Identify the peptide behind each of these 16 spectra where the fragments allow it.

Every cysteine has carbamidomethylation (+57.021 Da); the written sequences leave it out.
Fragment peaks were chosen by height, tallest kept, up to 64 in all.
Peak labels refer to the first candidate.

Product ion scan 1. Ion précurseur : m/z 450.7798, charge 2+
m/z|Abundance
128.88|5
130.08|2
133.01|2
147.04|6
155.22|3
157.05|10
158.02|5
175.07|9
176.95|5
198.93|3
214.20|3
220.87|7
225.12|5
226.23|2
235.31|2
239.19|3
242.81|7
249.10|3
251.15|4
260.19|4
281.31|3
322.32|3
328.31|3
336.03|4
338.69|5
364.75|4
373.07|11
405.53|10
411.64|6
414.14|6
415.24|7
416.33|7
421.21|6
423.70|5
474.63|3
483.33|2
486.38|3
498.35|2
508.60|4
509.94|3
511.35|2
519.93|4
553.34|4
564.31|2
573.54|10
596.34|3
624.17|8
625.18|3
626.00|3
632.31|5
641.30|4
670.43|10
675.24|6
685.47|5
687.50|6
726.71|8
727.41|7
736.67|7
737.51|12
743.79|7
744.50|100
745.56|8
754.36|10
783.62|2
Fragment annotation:
744.50 y7
737.51 b8-NH3
373.07 y3 or y7^2
157.05 b2
573.54 y5
670.43 y6-NH3
754.36 b8
745.56 y7 isotope
727.41 y7-NH3
415.24 b5
147.04 y1
687.50 y6
260.19 y2
641.30 b7
328.31 b4
486.38 y4
214.20 b3
Best candidate: GVGNSILIK (99%)
Calculated mass: 899.5440 Da
From protein: Enolase (eno, P37869)
Termini: one end was not made by the enzyme

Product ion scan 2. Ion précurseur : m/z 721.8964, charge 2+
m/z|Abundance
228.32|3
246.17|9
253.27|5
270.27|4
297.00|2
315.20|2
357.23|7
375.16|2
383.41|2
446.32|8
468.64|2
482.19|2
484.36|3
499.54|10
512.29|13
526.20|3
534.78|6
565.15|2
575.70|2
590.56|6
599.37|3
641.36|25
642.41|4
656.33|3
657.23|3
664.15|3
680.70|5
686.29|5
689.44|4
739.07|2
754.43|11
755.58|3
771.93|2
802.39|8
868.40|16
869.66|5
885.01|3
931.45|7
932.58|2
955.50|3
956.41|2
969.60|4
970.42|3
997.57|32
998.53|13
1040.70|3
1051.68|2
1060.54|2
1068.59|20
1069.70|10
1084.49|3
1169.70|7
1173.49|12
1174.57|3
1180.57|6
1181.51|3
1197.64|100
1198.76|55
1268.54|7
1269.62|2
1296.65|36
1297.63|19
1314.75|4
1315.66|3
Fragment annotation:
1197.64 b10
1198.76 b10 isotope
1296.65 b11
997.57 b8
641.36 b5
1068.59 b9
1297.63 b11 isotope
868.40 b7
512.29 b4
998.53 b8 isotope
1173.49 y10
754.43 b6
1069.70 b9 isotope
499.54 b8^2
246.17 y2
802.39 y7
446.32 y4
357.23 y3-H2O
931.45 y8
1169.70 a10
1180.57 b10-NH3
253.27 b2-NH3
689.44 y6
642.41 b5 isotope
969.60 a8
270.27 b2
1181.51 b10-NH3 isotope
755.58 b6 isotope
1174.57 y10 isotope
484.36 a4
1060.54 y9
932.58 y8 isotope
375.16 y3
Best candidate: LRLEQ[+0.9840]LNEAEVK (99%)
Calculated mass: 1441.7777 Da
From protein: Repressor Rok (rok, O34857)

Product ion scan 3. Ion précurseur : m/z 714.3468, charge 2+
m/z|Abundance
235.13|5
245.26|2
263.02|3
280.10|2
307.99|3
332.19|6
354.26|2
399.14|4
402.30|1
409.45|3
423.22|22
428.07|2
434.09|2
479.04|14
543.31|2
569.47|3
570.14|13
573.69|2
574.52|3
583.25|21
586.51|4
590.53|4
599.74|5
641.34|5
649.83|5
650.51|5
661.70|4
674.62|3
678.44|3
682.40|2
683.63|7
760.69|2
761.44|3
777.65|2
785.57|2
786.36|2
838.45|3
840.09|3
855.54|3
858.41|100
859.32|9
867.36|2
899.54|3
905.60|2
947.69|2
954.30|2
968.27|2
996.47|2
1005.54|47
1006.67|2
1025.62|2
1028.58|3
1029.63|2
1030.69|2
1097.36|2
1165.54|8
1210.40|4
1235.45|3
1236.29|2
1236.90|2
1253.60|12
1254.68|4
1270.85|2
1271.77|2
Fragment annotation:
858.41 y8
1005.54 y9
423.22 b3
583.25 y10^2
570.14 b4
1253.60 a11
859.32 y8 isotope
1165.54 y10
235.13 a2
1210.40 b10
761.44 y7
263.02 b2
543.31 y5-H2O
1006.67 y9 isotope
867.36 b7
Best candidate: DFCFPSLQ[+0.9840]TIAK (98%)
Calculated mass: 1426.6803 Da
From protein: Replication initiation factor RepA (repA, Q84BM6)

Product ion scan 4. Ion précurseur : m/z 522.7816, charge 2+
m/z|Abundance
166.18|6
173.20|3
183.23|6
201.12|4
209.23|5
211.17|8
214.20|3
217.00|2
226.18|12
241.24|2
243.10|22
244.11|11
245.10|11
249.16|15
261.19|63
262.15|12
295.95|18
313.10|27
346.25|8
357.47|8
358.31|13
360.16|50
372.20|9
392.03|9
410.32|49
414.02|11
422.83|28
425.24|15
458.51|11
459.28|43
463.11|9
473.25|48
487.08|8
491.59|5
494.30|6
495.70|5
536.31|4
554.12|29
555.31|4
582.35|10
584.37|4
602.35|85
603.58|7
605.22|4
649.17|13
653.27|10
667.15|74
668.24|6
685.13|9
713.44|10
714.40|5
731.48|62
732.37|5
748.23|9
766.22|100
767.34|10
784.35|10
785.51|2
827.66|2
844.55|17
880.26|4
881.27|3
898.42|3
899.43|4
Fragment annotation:
602.35 y5
261.19 y2
731.48 y6
360.16 y3
473.25 y4
554.12 b5-H2O
422.83 y7^2
243.10 y2-H2O
844.55 y7
425.24 b4-H2O
458.51 y8^2
784.35 b7
713.44 y6-H2O
183.23 b2-H2O
732.37 y6 isotope
584.37 y5-H2O
201.12 b2
173.20 a2
785.51 b7 isotope
Best candidate: EALQ[+0.9840]ELVNK (99%)
Calculated mass: 1043.5499 Da
From protein: Thioredoxin (trxA, P14949)

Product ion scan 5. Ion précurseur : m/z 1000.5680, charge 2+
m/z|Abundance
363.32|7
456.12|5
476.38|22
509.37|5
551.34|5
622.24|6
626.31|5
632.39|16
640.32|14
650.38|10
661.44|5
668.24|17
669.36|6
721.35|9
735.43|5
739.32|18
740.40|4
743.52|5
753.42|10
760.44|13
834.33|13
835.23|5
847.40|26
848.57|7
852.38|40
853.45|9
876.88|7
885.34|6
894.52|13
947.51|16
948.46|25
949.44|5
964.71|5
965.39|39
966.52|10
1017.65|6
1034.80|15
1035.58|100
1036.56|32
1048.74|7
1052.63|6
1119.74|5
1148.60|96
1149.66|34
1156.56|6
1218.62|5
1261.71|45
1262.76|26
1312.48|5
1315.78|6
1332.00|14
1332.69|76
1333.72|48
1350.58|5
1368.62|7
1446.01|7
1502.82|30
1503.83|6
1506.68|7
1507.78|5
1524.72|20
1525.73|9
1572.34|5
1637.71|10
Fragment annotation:
1035.58 y10
1148.60 y11
1332.69 y13
1333.72 y13 isotope
1261.71 y12
852.38 b9
965.39 b10
1149.66 y11 isotope
1036.56 y10 isotope
1502.82 y15
847.40 y8
1262.76 y12 isotope
948.46 y9
476.38 y4
1524.72 b16
739.32 b8
668.24 b7
947.51 b10-H2O
632.39 y6
640.32 a7
834.33 b9-H2O
760.44 y7
894.52 y18^2
650.38 b7-H2O
966.52 b10 isotope
1637.71 b17
853.45 b9 isotope
1525.73 b16 isotope
721.35 b8-H2O
1506.68 b16-H2O
1368.62 b14
363.32 y3
848.57 y8 isotope
1017.65 y10-H2O
1503.83 y15 isotope
1052.63 b11
1315.78 y13-NH3
669.36 b7 isotope
835.23 b9-H2O isotope
509.37 y10-H2O^2
949.44 y9 isotope
1350.58 b14-H2O
740.40 b8 isotope
Best candidate: VLN[+0.9840]GLGIAIISTSQGVLTDK (95%)
Calculated mass: 1999.1201 Da
From protein: Small ribosomal subunit protein uS8 (rpsH, P12879)

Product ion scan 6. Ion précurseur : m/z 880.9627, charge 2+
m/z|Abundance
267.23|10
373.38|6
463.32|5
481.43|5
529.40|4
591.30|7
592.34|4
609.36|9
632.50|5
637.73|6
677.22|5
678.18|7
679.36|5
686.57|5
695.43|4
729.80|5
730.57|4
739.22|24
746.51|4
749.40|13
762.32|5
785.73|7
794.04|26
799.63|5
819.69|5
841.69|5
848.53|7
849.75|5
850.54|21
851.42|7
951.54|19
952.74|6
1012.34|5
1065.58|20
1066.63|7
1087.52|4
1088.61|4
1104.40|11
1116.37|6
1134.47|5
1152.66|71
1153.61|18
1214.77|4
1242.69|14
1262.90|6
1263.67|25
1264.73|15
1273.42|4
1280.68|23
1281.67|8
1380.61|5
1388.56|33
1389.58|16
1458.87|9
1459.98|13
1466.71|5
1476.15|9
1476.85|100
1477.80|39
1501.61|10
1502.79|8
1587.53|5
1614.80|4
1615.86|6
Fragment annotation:
1476.85 y13
1152.66 y10
1477.80 y13 isotope
1388.56 b12
794.04 y14-H2O^2
1263.67 y11-NH3
739.22 y13^2
1280.68 y11
850.54 y7
1065.58 y9
951.54 y8
1153.61 y10 isotope
1389.58 b12 isotope
1264.73 y11-NH3 isotope
749.40 y6
267.23 b2-H2O
1501.61 b13
609.36 b5
1458.87 y13-H2O
1281.67 y11 isotope
1502.79 b13 isotope
591.30 b5-H2O
851.42 y7 isotope
1066.63 y9 isotope
373.38 y3
463.32 b4-H2O
481.43 b4
1614.80 b14
Best candidate: [+27.9949]-KQPVQSNTTNFDILK (90%)
Calculated mass: 1759.9105 Da
From protein: Cell cycle protein GpsB (gpsB, P0CI74)

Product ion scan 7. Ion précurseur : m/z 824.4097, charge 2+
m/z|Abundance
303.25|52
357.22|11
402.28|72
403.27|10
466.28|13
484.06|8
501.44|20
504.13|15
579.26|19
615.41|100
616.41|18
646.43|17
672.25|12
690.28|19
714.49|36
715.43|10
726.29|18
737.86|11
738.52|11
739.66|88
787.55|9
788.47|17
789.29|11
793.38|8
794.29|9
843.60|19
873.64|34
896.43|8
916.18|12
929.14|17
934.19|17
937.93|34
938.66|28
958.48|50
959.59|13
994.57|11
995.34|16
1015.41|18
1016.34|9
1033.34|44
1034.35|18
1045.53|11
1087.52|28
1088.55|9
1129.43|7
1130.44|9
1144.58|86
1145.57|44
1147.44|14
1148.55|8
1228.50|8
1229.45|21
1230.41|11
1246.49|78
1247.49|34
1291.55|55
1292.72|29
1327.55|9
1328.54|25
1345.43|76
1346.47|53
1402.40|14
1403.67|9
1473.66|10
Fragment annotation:
615.41 y6
739.66 y13^2
1144.58 y11
1246.49 b11
1345.43 b12
402.28 y4
1291.55 y12
1346.47 b12 isotope
303.25 y3
958.48 y9
1145.57 y11 isotope
1033.34 b9
714.49 y7
1247.49 b11 isotope
1292.72 y12 isotope
1087.52 y10
1328.54 b12-NH3
1229.45 b11-NH3
501.44 y5
690.28 b6
843.60 y8
1034.35 b9 isotope
616.41 y6 isotope
1015.41 b9-H2O
646.43 y12^2
504.13 b4
1147.44 b10
959.59 y9 isotope
672.25 b6-H2O
1230.41 b11-NH3 isotope
357.22 b3
1473.66 b14
403.27 y4 isotope
715.43 y7 isotope
1088.55 y10 isotope
1016.34 b9-H2O isotope
1327.55 b12-H2O
1130.44 b10-NH3
1228.50 b11-H2O
1148.55 b10 isotope
484.06 y5-NH3
1129.43 b10-H2O
Best candidate: GLWFGEDEVNVVGAR (99%)
Calculated mass: 1646.8053 Da
From protein: DNA topoisomerase 4 subunit A (parC, Q45066)
Termini: one end was not made by the enzyme

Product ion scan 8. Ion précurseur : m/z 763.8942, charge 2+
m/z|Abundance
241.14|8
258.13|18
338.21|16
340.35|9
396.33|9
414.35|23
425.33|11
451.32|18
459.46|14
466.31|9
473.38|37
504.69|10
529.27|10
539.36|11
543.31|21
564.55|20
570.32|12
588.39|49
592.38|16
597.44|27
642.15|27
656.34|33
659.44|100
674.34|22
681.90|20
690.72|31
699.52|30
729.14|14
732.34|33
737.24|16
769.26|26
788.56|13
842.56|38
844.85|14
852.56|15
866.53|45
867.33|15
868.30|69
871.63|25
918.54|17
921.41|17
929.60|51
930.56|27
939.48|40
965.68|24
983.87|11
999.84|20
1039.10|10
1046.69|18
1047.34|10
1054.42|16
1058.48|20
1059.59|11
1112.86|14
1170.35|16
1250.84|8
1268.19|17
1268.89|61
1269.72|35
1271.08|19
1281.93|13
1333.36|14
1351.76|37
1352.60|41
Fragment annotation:
659.44 y6
588.39 y5
1352.60 b13
939.48 b9
473.38 y4
656.34 b6
871.63 y8
921.41 b9-H2O
1054.42 b10
570.32 y5-H2O
Best candidate: [+42.0106]-ADLDAQLVADNIAR (85%)
Calculated mass: 1525.7736 Da
From protein: Small ribosomal subunit protein uS3 (rpsC, P21465)

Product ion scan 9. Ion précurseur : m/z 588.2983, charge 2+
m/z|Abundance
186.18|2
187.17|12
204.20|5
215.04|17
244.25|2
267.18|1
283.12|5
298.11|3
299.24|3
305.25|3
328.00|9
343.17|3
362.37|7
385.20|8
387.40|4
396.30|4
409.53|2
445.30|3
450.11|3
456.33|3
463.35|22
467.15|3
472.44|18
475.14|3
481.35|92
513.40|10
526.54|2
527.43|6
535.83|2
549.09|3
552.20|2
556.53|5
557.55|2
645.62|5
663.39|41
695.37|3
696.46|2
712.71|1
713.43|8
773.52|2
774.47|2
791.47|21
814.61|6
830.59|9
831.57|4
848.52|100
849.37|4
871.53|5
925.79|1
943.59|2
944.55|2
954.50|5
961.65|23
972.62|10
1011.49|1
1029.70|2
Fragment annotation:
848.52 y9
481.35 y10^2
663.39 y7
961.65 y10
463.35 y5
791.47 y8
472.44 y10-H2O^2
215.04 b2
187.17 a2 or y2-NH3
972.62 b10
513.40 b5
830.59 y9-H2O
385.20 b4
713.43 b7
362.37 y4
814.61 b8
954.50 b10-H2O
204.20 y2
871.53 b9
849.37 y9 isotope
396.30 y8^2
445.30 y5-H2O
695.37 b7-H2O
305.25 y3
773.52 y8-H2O
943.59 y10-H2O
186.18 y2-H2O
1029.70 b11
1011.49 b11-H2O
Best candidate: DVIGQAQ[+0.9840]TGTGK (98%)
Calculated mass: 1174.5830 Da
From protein: DEAD-box ATP-dependent RNA helicase CshA (cshA, P96614)

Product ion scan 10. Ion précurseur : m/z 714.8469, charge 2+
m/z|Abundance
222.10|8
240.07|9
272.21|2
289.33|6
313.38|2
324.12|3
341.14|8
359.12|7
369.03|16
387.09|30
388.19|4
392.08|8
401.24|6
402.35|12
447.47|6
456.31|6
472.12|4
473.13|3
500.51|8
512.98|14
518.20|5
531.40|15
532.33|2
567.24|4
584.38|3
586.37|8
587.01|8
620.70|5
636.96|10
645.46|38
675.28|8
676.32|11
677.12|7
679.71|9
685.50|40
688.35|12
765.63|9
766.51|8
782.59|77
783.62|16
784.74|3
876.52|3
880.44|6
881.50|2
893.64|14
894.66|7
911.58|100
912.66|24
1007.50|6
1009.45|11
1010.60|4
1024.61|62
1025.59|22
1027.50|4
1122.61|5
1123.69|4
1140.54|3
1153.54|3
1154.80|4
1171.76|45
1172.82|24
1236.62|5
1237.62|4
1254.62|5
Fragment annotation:
911.58 y7
782.59 y6
1024.61 y8
1171.76 y9
645.46 y5
1172.82 y9 isotope
912.66 y7 isotope
1025.59 y8 isotope
783.62 y6 isotope
531.40 y4
512.98 y8^2
402.35 y3
1009.45 b8-H2O
636.96 y10^2
240.07 b2-H2O
586.37 y9^2
289.33 y2
456.31 y7^2
880.44 b7-H2O
1122.61 b9-H2O
1236.62 b10-H2O
1254.62 b10
1027.50 b8
1140.54 b9
272.21 y2-NH3
532.33 y4 isotope
Best candidate: [+42.0106]-NTFIEHNEINR (85%)
Calculated mass: 1427.6793 Da
From protein: Ribonuclease J1 (rnjA, Q45493)

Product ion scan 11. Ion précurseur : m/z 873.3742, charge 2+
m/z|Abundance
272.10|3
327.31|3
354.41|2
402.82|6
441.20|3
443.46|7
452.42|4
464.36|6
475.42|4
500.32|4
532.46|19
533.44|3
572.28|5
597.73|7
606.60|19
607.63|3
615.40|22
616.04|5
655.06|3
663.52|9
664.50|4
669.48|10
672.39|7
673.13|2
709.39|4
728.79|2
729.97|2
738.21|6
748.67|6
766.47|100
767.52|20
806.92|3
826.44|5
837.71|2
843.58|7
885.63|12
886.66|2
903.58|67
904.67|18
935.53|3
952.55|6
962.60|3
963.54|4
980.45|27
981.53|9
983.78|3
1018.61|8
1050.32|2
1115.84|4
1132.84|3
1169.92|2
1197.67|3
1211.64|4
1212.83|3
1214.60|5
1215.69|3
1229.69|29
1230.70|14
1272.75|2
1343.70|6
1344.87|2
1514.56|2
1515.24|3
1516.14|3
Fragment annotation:
766.47 y8
903.58 y9
1229.69 y12
980.45 b9
615.40 y12^2
767.52 y8 isotope
606.60 y12-H2O^2
532.46 y6
904.67 y9 isotope
1230.70 y12 isotope
885.63 y9-H2O
669.48 y7
663.52 y13-H2O^2
981.53 b9 isotope
1018.61 y10
843.58 b8
672.39 y13^2
952.55 a9
1343.70 y13
1214.60 b11
826.44 b8-NH3
500.32 b5-NH3
475.42 y5
452.42 y9^2
963.54 b9-NH3
1211.64 y12-H2O
1197.67 b11-NH3
1212.83 y12-H2O isotope
533.44 y6 isotope
1215.69 b11 isotope
962.60 b9-H2O
1344.87 y13 isotope
886.66 y9-H2O isotope
Best candidate: [+27.9949]-GSVMNPNDHPHGGGEGR (75%)

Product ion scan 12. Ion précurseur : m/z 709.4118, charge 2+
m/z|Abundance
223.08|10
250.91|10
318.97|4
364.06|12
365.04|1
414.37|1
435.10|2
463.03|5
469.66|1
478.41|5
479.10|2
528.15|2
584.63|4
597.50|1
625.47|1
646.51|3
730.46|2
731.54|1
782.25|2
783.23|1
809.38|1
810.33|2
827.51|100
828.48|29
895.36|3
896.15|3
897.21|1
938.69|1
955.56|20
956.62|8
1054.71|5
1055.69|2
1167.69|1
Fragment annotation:
827.51 y8
828.48 y8 isotope
955.56 y9
364.06 b3
250.91 b2
223.08 a2
956.62 y9 isotope
1054.71 y10
463.03 b4
478.41 y9^2
584.63 y11^2
730.46 y7
435.10 a4
1055.69 y10 isotope
731.54 y7 isotope
365.04 b3 isotope
Best candidate: SYLVKPGQTIGVR (90%)
Calculated mass: 1416.8089 Da
From protein: Small ribosomal subunit protein uS4 (rpsD, P21466)
Termini: one end was not made by the enzyme

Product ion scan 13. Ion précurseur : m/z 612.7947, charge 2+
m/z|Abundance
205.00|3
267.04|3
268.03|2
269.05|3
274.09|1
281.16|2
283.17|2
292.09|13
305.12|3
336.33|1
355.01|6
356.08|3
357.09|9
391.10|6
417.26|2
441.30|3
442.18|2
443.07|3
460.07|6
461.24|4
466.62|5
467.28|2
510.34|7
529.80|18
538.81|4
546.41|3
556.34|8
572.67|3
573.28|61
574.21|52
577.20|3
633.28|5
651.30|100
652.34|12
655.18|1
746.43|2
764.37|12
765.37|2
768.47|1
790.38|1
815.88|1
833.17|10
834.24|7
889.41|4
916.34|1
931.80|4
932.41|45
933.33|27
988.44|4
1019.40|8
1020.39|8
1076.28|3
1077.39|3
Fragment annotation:
651.30 y6
292.09 y3
764.37 y7
652.34 y6 isotope
556.34 b5-H2O
1020.39 b9
391.10 y4
633.28 y6-H2O
443.07 b4-H2O
205.00 y2
765.37 y7 isotope
Best candidate: Q[+0.9840]M[+15.9949]ALLPYVSGE (85%); alternatively QM[+15.9949]ALLPYVSGE isolated at M+1 (5%)
The extra dalton could be deamidation or an isotope peak.
Calculated mass: 1223.5744 Da
From protein: Small ribosomal subunit protein bS18 (rpsR, P21475)

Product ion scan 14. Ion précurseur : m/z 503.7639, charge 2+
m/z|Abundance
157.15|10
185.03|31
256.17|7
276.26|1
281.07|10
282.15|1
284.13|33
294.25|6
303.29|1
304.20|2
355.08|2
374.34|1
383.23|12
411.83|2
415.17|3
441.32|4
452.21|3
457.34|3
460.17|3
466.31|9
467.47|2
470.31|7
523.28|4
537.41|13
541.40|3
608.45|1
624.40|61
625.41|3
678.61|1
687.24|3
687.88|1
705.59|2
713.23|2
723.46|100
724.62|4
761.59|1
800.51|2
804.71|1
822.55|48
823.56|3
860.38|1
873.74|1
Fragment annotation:
723.46 y7
624.40 y6
822.55 y8
284.13 b3
185.03 b2
537.41 y5
383.23 b4
157.15 a2
466.31 y4
470.31 b5
256.17 a3
294.25 y2
724.62 y7 isotope
523.28 b6-H2O
625.41 y6 isotope
541.40 b6
823.56 y8 isotope
467.47 y4 isotope
411.83 y8^2
276.26 y2-H2O
Best candidate: [+26.0157]-SAVVSAGDFK (60%)

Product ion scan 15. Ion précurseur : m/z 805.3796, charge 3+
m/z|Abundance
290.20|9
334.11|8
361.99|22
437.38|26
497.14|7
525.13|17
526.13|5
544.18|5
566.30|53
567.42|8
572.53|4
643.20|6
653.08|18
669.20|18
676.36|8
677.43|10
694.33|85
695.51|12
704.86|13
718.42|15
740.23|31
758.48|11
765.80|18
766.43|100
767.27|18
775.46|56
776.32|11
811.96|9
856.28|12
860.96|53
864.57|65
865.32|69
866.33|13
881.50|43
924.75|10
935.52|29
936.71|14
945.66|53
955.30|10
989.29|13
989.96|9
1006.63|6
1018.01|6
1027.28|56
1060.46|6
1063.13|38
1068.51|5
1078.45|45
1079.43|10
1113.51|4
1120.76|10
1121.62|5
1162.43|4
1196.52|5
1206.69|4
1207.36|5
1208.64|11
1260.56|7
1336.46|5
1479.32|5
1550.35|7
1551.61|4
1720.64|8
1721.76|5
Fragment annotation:
766.43 b6
694.33 y5
865.32 b7
864.57 y7
775.46 y14^2
1027.28 y18^2
860.96 b16^2
945.66 y17^2
566.30 y4
1078.45 b9
881.50 y16^2
1063.13 b19^2
740.23 b13^2
935.52 y8
437.38 y3
361.99 b3
767.27 b6 isotope
653.08 b5
669.20 y12^2
525.13 b4
718.42 y13^2
936.71 y8 isotope
866.33 b7 isotope
704.86 b12^2
695.51 y5 isotope
1208.64 y11
924.75 b17^2
1079.43 b9 isotope
1120.76 b20^2
677.43 y5-NH3
290.20 y2
989.96 b18^2
334.11 a3
1720.64 b16
676.36 y5-H2O
567.42 y4 isotope
497.14 a4
1060.46 b9-H2O
1018.01 y18-H2O^2
1006.63 y9
1721.76 b16 isotope
526.13 b4 isotope
1336.46 y12
1206.69 b10
Best candidate: [+42.0106]-DGFYQIVNVQSDAAAVQEFDR (90%)
Calculated mass: 2413.1186 Da
From protein: Small ribosomal subunit protein bS6 (rpsF, P21468)

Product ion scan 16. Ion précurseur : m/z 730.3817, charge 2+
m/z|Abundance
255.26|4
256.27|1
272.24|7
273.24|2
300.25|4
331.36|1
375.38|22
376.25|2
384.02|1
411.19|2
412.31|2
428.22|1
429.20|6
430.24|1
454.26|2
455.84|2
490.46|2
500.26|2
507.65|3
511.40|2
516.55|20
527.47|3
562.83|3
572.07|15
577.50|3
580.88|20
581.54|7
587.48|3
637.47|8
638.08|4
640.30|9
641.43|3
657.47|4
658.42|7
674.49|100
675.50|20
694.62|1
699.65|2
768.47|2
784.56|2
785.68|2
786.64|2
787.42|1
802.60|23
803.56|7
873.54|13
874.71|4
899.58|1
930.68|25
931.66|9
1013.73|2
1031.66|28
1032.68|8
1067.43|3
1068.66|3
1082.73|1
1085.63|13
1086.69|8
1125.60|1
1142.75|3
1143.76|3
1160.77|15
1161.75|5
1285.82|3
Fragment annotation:
674.49 y6
1031.66 y10
930.68 y9
802.60 y7
375.38 y3
580.88 y11^2
516.55 y10^2
675.50 y6 isotope
572.07 y11-H2O^2
1160.77 y11
873.54 y8
1085.63 b10
640.30 b6-H2O
931.66 y9 isotope
1086.69 b10 isotope
637.47 y12^2
1032.68 y10 isotope
658.42 b6
272.24 a2
803.56 y7 isotope
429.20 b3
1161.75 y11 isotope
874.71 y8 isotope
300.25 b2
657.47 y6-NH3
1142.75 y11-H2O
577.50 y5
1285.82 b12
1068.66 b10-NH3
587.48 b5
376.25 y3 isotope
786.64 b7
1013.73 y10-H2O
784.56 y7-H2O
412.31 b3-NH3
768.47 b7-H2O
430.24 b3 isotope
Best candidate: WLQ[+0.9840]TGAKPSDTVR (95%)
Calculated mass: 1458.7467 Da
From protein: Small ribosomal subunit protein bS16 (rpsP, P21474)

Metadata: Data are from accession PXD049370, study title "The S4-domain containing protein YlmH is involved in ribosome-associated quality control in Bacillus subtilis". Material from Bacillus subtilis subsp. subtilis str. 168 was analysed. FLAG-tagged protein pulled down with anti-FLAG M2 beads from LB-grown cells, SDS-PAGE, in-gel trypsin digestion, C18 cleanup; Easy-nLC 1200, 50 cm C18 column, 60 min gradient, Q Exactive Plus, HCD, label-free. Proteins were cut into peptides with trypsin. The peptides were measured on Q Exactive Plus. The fragment scans are low resolution (about ±0.5 m/z).